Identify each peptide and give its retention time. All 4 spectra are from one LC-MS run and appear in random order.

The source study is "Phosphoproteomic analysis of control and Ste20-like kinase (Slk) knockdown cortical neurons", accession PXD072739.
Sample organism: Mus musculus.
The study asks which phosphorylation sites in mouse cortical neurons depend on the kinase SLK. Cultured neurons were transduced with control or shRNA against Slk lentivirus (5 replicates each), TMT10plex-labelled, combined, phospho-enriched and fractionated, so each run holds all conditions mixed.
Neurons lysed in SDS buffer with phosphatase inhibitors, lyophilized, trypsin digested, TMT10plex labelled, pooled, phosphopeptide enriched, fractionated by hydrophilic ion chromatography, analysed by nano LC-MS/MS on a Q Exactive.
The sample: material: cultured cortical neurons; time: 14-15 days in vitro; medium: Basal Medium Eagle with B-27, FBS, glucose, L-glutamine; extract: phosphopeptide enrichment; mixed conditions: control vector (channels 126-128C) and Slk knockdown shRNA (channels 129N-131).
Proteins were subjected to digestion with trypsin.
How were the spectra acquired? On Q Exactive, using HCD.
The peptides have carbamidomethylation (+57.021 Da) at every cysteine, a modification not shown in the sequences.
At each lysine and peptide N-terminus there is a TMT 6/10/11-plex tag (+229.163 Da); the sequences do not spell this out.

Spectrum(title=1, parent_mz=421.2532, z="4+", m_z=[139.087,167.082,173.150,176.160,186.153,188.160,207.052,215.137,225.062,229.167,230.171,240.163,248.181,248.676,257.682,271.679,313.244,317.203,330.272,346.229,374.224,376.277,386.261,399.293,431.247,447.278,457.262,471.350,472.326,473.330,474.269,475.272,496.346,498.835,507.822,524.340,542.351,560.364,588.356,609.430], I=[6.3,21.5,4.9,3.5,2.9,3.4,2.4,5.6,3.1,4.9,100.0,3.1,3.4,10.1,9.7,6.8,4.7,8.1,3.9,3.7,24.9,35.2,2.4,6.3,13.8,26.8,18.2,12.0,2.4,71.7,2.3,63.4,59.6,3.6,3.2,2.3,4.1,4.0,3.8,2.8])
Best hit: SGTLKS[+79.9663]PPK
Est. probability: 98%
Ion assignments: 376.28: y1; 473.33: y2; 317.20: b1; 374.22: b2; 475.27: b3; 588.36: b4; 498.84: y5-H3PO4 2+; 457.26: b3-H2O; 507.82: b6-H3PO4 2+; 346.23: a2; 447.28: a3; 560.36: a4; 215.14: int TL; 471.35: int LK; 230.17: whole tag
tR = 77.4 min

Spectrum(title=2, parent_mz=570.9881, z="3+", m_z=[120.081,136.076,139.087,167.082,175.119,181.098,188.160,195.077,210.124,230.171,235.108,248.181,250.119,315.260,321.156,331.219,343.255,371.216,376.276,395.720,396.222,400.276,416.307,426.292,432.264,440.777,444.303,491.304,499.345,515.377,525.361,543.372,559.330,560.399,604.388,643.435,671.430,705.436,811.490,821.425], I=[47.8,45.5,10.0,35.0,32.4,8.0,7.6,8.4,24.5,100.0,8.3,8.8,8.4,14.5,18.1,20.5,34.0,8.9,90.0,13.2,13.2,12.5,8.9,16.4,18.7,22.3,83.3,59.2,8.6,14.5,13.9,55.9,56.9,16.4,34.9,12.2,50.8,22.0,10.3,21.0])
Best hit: ITVQAS[+79.9663]PTLDK
Est. probability: 99%
Ion assignments: 376.28: y1; 491.30: y2; 604.39: y3; 705.44: y4; 343.26: b1; 444.30: b2; 543.37: b3; 671.43: b4; 426.29: b2-H2O; 525.36: b3-H2O; 811.49: b6-H3PO4; 315.26: a1; 416.31: a2; 515.38: a3; 643.44: a4; 230.17: whole tag
tR = 98.5 min

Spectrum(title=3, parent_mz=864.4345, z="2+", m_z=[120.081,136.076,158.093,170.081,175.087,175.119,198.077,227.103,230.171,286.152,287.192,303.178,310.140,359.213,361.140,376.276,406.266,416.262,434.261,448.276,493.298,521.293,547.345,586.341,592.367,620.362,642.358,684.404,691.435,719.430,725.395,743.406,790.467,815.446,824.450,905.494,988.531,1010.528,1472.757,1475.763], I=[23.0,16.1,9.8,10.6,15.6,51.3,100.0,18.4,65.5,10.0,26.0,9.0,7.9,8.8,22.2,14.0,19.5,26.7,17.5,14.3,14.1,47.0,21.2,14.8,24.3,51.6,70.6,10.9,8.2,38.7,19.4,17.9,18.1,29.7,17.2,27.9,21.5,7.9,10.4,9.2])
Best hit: GFSVVADT[+79.9663]PELQR
Est. probability: 99%
Ion assignments: 175.12: y1; 303.18: y2; 416.26: y3; 642.36: y5; 287.19: b1; 434.26: b2; 521.29: b3; 620.36: b4; 719.43: b5; 790.47: b6; 905.49: b7; 158.09: y1-NH3; 286.15: y2-NH3; 725.40: y6-H3PO4; 1010.53: y9-H3PO4; 988.53: b8-H3PO4; 406.27: a2; 493.30: a3; 592.37: a4; 691.44: a5; 815.45: p-H3PO4 2+; 227.10: int PE; 120.08: immonium F; 230.17: whole tag
tR = 101.1 min

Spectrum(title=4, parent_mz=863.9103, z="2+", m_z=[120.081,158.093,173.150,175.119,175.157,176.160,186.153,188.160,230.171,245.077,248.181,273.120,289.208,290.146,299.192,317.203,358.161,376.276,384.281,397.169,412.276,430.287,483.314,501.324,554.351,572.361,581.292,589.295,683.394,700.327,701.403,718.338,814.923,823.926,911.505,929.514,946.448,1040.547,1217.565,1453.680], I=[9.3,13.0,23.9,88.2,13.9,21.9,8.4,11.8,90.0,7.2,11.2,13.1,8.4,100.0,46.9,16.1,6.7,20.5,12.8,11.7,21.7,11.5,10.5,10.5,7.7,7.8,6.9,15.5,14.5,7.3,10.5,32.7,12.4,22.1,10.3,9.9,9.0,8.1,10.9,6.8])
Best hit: S[+79.9663]IAAELDELADDR
Est. probability: 99%
Ion assignments: 175.12: y1; 290.15: y2; 589.30: y5; 718.34: y6; 946.45: y8; 1217.57: y11; 397.17: b1; 581.29: b3; 158.09: y1-NH3; 273.12: y2-NH3; 700.33: y6-H2O; 412.28: b2-H3PO4; 483.31: b3-H3PO4; 554.35: b4-H3PO4; 683.39: b5-H3PO4; 911.51: b7-H3PO4; 1040.55: b8-H3PO4; 814.92: p-H3PO4 2+; 245.08: int DE; 358.16: int ELD; 230.17: whole tag
tR = 111.7 min